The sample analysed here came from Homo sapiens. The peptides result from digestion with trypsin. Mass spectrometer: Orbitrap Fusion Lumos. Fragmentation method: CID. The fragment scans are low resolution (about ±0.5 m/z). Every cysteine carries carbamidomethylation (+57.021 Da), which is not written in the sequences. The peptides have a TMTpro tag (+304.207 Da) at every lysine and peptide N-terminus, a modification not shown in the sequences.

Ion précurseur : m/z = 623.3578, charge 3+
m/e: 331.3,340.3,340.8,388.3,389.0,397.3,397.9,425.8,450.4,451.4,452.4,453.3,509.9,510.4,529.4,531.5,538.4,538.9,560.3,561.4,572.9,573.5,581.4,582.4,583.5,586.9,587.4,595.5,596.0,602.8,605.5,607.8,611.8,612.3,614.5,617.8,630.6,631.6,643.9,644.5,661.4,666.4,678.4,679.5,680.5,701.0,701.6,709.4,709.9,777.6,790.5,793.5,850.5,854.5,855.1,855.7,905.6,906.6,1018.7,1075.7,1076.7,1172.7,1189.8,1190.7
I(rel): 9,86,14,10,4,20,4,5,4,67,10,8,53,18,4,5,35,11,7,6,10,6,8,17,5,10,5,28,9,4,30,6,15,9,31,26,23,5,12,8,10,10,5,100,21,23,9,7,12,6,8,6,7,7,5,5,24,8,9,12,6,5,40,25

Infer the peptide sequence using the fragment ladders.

With m/z 623.3578 and charge 3+, the precursor has a neutral mass of 1867.052 Da.

Stepping through the y ions from the C-terminus, beginning from water plus a proton (19.018):
y1 451.4: +432.4 = K(+304.21)
y2 582.4: +131.0 = M
y3 679.5: +97.1 = P
y4 793.5: +114.0 = N
y5 850.5: +57.0 = G
Beyond the last y ion, up to the whole peptide (MH+): 1017.6 = a gap, left open

The b-ion series, read from the N-terminus, with a start of 1.007 (one proton):
b2 531.5: +530.5 = possibly E + P, or L/I + L/I, after taking off the terminal +304.21 (order not shown)
b3 630.6: +99.1 = V
b4 790.5: +159.9 = C(+57.02)
b5 905.6: +115.1 = D
b6 1018.7: +113.1 = L/I
b7 1075.7: +57.0 = G
b8 1189.8: +114.1 = N
The last b ion falls 660.2 short of MH+ minus water, which corresponds to a gap, left open

The steps fix <gap 530.5>VCDLGNPMK, where a mass stands for residues that they leave open. L is written for L/I.

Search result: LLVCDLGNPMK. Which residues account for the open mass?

[TMTpro]-LL accounts for the 530.5 gap (calc. 530.375).
Calculated mass 1867.056 Da; observed 1867.052 Da.

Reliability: secure
Fragment assignments: y1 451.4 | y2 582.4 | y3 679.5 | y3 2+ 340.3 | y4 793.5 | y4 2+ 397.3 | y5 850.5 | y5 2+ 425.8 | b2 531.5 | b3 630.6 | b4 790.5 | b5 905.6 | b6 1018.7 | b6 2+ 509.9 | b7 1075.7 | b7 2+ 538.4 | b8 1189.8 | b8 2+ 595.5 | b9 2+ 643.9 | b10 2+ 709.4 | b7-H2O 2+ 529.4 | b8-NH3 1172.7 | precursor-H2O 3+ 617.8 | y1 isotope 452.4 | y2 isotope 583.5 | b3 isotope 631.6 | y3 isotope 680.5 | b5 isotope 906.6 | b7 isotope 1076.7 | b8 isotope 1190.7